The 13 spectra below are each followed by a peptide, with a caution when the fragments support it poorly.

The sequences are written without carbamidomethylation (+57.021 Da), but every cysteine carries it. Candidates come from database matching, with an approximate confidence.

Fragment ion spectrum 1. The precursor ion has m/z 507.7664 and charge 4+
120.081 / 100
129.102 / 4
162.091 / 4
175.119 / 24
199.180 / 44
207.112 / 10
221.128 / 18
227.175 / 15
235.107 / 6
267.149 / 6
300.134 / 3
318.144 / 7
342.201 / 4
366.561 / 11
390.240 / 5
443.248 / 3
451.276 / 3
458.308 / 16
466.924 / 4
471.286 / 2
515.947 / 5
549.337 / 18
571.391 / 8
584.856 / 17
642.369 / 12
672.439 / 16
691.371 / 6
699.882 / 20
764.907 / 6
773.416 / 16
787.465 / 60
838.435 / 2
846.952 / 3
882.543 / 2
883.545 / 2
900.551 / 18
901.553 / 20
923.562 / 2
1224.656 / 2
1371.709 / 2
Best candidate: FSTFFDDAPVFRIPGRR
Conf.: 0.99
Neutral mass: 2027.036 Da | Order taken from the database: F1-S2, P9-V10, F11-R16
Interpreted peaks: 120.081 imm F; 175.119 y1; 207.112 a2; 235.107 b2; 318.144 b3-H2O; 366.561 y9+++; 390.240 y10+++; 451.276 y7++; 466.924 y12+++; 515.947 y13+++; 549.337 y9++; 584.856 y10++; 642.369 y11++; 691.371 y12-NH3++; 699.882 y12++; 764.907 y13-NH3++; 773.416 y13++; 838.435 y14-NH3++; 846.952 y14++; 901.553 y7

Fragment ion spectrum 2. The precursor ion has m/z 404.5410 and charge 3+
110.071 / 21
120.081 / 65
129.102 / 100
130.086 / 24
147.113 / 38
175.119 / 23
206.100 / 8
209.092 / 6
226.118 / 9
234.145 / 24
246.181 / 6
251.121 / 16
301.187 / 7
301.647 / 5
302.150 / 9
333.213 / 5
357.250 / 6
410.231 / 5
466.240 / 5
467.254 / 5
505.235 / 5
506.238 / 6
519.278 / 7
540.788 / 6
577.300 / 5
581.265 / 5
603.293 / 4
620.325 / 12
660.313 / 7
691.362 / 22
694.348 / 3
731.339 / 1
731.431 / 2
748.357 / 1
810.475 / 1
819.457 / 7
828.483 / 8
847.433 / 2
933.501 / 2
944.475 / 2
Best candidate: MFNKATDAVSK
Conf.: 0.99
Neutral mass: 1210.601 Da | Order taken from the database: D7-A8
Interpreted peaks: 120.081 imm F; 129.102 y1-H2O; 130.086 y1-NH3; 147.113 y1; 234.145 y2; 251.121 a2; 301.187 internal KAT; 302.150 y6-NH3++; 333.213 y3; 410.231 y8++; 467.254 y9++; 519.278 y5; 540.788 y10++; 603.293 y6-NH3; 620.325 y6; 691.362 y7; 819.457 y8; 933.501 y9

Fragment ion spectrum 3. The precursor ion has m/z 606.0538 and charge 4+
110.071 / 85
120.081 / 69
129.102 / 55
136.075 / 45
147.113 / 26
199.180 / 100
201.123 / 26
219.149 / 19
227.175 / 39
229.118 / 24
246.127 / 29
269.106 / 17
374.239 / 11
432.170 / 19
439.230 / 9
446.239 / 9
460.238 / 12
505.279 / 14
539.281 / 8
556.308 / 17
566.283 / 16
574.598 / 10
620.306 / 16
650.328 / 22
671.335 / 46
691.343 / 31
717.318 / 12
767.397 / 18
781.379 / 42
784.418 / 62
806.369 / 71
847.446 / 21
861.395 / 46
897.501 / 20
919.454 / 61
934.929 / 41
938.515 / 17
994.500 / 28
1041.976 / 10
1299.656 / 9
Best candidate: LLYMHMLGYPAHFGQLECLK
Conf.: 0.90
Neutral mass: 2420.186 Da | Order taken from the database: Y3-Y9, P10-A11, F13-L19
Interpreted peaks: 110.071 imm H; 120.081 imm F; 129.102 y1-H2O; 136.075 imm Y; 147.113 y1; 199.180 a2; 227.175 b2; 432.170 internal YMH; 446.239 internal FGQL; 566.283 y9++; 650.328 y11++; 994.500 y8; 1299.656 y11

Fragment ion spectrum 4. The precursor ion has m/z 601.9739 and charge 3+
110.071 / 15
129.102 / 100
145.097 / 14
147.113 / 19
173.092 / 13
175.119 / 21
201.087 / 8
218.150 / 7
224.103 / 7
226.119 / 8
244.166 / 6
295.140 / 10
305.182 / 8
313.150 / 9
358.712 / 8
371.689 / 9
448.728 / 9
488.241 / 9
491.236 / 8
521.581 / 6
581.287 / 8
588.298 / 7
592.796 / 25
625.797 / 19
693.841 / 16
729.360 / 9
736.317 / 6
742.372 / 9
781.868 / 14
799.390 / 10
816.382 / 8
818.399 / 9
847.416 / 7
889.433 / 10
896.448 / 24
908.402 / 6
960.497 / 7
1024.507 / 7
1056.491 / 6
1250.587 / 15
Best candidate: KLPSQPTTDTSTDKER
Conf.: 0.60
Next best: none of these, 0.40
Neutral mass: 1802.900 Da
Interpreted peaks: 175.119 y1; 521.581 y14+++; 625.797 y11++; 742.372 b14-NH3++; 781.868 y14++; 818.399 y7-H2O; 1250.587 y11

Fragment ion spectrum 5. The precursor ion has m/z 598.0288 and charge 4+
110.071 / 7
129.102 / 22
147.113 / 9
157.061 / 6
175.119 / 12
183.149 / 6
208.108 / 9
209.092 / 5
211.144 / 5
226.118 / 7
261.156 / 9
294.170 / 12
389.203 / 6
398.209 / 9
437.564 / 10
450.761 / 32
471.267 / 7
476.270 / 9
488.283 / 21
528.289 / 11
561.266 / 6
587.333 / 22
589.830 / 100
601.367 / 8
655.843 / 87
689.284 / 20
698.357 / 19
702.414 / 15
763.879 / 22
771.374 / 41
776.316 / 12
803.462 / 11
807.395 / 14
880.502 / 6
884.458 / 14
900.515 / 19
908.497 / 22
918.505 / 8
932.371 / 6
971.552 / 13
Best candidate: ERSDSGGSSSEPFDRHAPAMLR
Conf.: 0.90
Neutral mass: 2388.086 Da | Order taken from the database: E1-G7, S10-E11, P12-D14, R15-A17, P18-L21
Interpreted peaks: 110.071 imm H; 175.119 y1; 294.170 y5++; 437.564 y11+++; 476.270 y8++; 587.333 y5; 655.843 y11++; 689.284 b7; 763.879 y13++; 776.316 b8; 807.395 y14++; 932.371 b10-H2O

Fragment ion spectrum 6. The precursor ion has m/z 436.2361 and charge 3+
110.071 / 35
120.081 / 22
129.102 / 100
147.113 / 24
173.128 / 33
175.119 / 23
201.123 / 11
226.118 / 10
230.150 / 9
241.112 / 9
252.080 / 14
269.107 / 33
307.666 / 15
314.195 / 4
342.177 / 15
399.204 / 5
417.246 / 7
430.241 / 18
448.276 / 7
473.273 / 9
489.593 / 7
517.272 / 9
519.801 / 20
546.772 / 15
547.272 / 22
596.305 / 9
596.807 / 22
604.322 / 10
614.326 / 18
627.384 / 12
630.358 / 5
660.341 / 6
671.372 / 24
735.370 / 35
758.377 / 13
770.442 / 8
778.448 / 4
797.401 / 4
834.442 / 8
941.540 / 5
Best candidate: MHPGEKPLGVNK
Conf.: 0.90
Neutral mass: 1305.686 Da | Order taken from the database: M1-H2, G4-K6, P7-L8, G9-N11
Interpreted peaks: 110.071 imm H; 129.102 y1-H2O; 147.113 y1; 241.112 a2; 269.107 b2; 314.195 y6++; 417.246 y4; 519.801 y10++; 627.384 y6; 941.540 y9

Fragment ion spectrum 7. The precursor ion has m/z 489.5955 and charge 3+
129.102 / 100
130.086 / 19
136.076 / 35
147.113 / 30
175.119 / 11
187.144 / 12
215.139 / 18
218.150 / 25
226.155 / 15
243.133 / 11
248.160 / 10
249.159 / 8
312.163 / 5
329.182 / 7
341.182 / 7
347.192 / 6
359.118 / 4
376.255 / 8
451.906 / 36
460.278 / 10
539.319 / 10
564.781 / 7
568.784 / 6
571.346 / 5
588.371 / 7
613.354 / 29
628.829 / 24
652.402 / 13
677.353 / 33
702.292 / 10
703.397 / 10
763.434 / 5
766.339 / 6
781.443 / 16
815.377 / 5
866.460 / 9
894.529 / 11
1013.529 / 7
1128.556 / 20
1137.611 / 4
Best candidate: ITDNELELYKTK
Conf.: 0.99
Neutral mass: 1465.765 Da | Order taken from the database: N4-E5
Interpreted peaks: 129.102 y1-H2O; 130.086 y1-NH3; 136.076 imm Y; 147.113 y1; 187.144 a2; 215.139 b2; 248.160 y2; 359.118 internal DNE; 376.255 y3; 539.319 y4; 652.402 y5; 677.353 y11++; 763.434 y6-H2O; 781.443 y6; 815.377 b7; 894.529 y7; 1137.611 y9

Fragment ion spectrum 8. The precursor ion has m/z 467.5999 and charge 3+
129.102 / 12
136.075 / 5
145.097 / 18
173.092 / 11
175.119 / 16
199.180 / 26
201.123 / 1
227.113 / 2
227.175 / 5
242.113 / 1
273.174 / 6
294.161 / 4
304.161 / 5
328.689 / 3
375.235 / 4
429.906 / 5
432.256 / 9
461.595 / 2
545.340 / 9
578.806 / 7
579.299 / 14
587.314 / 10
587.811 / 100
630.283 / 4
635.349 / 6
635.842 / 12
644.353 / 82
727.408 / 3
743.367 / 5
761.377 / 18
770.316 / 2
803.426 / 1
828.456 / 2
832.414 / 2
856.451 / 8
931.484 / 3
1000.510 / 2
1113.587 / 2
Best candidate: LLSRQEELKER
Conf.: 0.99
Neutral mass: 1399.778 Da | Order taken from the database: S3-R4
Interpreted peaks: 175.119 y1; 199.180 a2; 201.123 internal LS; 227.175 b2; 273.174 y4++; 304.161 y2; 328.689 y5-H2O++; 429.906 y10+++; 432.256 y3; 461.595 precursor-H2O+++; 545.340 y4; 578.806 y9-H2O++; 579.299 y9-NH3++; 587.811 y9++; 635.349 y10-H2O++; 635.842 y10-NH3++; 644.353 y10++; 727.408 b6; 803.426 y6; 828.456 a7; 856.451 b7; 931.484 y7

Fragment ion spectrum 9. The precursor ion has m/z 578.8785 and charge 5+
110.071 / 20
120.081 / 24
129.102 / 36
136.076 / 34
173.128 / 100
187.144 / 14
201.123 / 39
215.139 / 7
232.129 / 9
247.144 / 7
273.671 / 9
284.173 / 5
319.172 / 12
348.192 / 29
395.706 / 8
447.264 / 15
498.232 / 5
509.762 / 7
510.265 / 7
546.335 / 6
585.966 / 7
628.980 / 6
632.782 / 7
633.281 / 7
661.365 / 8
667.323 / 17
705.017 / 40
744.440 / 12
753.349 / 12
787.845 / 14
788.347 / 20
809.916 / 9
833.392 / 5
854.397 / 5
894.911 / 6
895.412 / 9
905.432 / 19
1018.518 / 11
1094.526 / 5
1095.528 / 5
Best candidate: ISTDKSWQGVTIYFSGHETPGEGEHK
Conf.: 0.90
Neutral mass: 2889.356 Da | Order taken from the database: I1-S2, T3-V10, T11-I12, Y13-F14, S15-E18, P20-E24, H25-K26
Interpreted peaks: 110.071 imm H; 120.081 imm F; 129.102 y1-H2O; 136.076 imm Y; 173.128 a2; 187.144 internal TI-CO; 201.123 b2; 215.139 internal TI; 284.173 y2; 632.782 y12++; 633.281 y12++ 13C; 753.349 y7; 787.845 y14++; 788.347 y14++ 13C; 854.397 y8; 894.911 y16++; 895.412 y16++ 13C

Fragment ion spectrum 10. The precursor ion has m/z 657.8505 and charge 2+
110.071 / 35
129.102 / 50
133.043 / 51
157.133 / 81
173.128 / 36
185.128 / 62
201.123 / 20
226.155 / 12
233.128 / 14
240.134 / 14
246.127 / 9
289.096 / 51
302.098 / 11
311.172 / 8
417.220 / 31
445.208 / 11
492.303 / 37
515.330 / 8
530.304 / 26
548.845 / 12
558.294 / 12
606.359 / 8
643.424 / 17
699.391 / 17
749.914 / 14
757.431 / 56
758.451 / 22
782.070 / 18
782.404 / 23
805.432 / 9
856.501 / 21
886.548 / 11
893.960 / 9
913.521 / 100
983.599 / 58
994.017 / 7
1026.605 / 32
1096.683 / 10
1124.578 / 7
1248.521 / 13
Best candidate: AGCLGVNLIGANR
Conf.: 0.99
Neutral mass: 1313.686 Da | Order taken from the database: A1-C3, N7-L8, G10-R13
Interpreted peaks: 133.043 imm C(cam); 289.096 b3; 417.220 y4; 530.304 y5; 757.431 y7; 856.501 y8; 913.521 y9; 1026.605 y10

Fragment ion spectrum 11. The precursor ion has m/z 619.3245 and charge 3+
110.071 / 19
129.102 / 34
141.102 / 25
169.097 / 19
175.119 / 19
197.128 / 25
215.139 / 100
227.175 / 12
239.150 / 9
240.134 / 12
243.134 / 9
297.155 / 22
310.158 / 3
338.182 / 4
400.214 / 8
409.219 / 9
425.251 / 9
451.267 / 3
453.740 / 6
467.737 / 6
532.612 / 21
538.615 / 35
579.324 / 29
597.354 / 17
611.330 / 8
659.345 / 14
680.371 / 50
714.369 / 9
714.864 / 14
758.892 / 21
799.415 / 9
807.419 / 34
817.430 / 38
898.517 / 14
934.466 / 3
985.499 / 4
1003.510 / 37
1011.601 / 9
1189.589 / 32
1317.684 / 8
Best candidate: ELPAQKWWHTGALYR
Conf.: 0.99
Neutral mass: 1854.952 Da | Order taken from the database: E1-L2, A4-Q5, G11-A12
Interpreted peaks: 110.071 imm H; 141.102 internal PA-CO; 169.097 internal PA; 175.119 y1; 215.139 a2; 243.134 b2; 297.155 internal PAQ; 338.182 y2; 400.214 y7-H2O++; 409.219 y7++; 425.251 internal PAQK; 451.267 y3; 538.615 y13+++; 579.324 y5; 611.330 internal PAQKW; 659.345 y10++; 680.371 y6; 714.369 y11-H2O++; 714.864 y11-NH3++; 758.892 y12++; 799.415 y7-H2O; 807.419 y13++; 817.430 y7; 985.499 y8-H2O; 1003.510 y8; 1189.589 y9; 1317.684 y10

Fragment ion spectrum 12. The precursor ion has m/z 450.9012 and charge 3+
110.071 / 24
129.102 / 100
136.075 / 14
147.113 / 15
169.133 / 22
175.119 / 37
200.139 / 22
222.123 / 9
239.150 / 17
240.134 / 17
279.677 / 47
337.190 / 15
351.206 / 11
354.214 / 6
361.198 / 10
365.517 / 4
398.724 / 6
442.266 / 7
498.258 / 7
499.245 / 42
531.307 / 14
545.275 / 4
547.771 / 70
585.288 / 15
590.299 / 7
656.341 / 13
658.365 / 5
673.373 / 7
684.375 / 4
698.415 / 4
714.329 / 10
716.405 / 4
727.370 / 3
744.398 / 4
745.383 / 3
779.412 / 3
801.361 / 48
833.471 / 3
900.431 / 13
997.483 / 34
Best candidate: KQPPVSESHWR
Conf.: 0.99
Neutral mass: 1349.682 Da | Order taken from the database: K1-Q2
Interpreted peaks: 110.071 imm H; 175.119 y1; 239.150 b2-H2O; 240.134 b2-NH3; 337.190 b3-NH3; 354.214 b3; 361.198 y2; 365.517 y9+++; 498.258 y3; 499.245 y8++; 547.771 y9++; 585.288 y4; 714.329 y5; 801.361 y6; 900.431 y7; 997.483 y8

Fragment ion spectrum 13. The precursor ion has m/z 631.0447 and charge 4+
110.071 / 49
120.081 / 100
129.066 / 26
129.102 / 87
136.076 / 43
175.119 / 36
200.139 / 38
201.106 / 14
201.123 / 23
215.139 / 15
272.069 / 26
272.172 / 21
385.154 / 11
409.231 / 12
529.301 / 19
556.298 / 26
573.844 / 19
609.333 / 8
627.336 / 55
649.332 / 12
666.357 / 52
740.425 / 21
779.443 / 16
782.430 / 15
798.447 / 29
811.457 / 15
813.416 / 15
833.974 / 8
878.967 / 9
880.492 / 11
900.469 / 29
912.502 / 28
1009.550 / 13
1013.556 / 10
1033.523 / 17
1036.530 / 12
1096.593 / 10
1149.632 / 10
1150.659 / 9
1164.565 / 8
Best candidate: ECLCCFQHIDFVTAIAFHPR
Conf.: 0.90
Neutral mass: 2520.150 Da | Order taken from the database: E1-V12
Interpreted peaks: 110.071 imm H; 120.081 imm F; 175.119 y1; 201.123 internal VT; 272.069 b2-H2O; 272.172 y2; 385.154 b3-H2O; 409.231 y3; 556.298 y4; 627.336 y5; 740.425 y6; 811.457 y7; 912.502 y8

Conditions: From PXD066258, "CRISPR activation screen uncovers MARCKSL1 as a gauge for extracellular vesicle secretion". Organism: Homo sapiens. The study asks how cells balance plasma membrane budding and late endosome fusion in extracellular vesicle release, following up a CRISPRa screen that identified MARCKSL1 as a regulator of CD63 surface display. These runs are gel bands from TurboID proximity biotinylation pull-downs used to find MARCKSL1 interaction partners in human cells. TurboID streptavidin pull-down gel bands; reduction, alkylation, in-gel trypsin digestion. Digestion protease: trypsin. Ion dissociation was performed by HCD.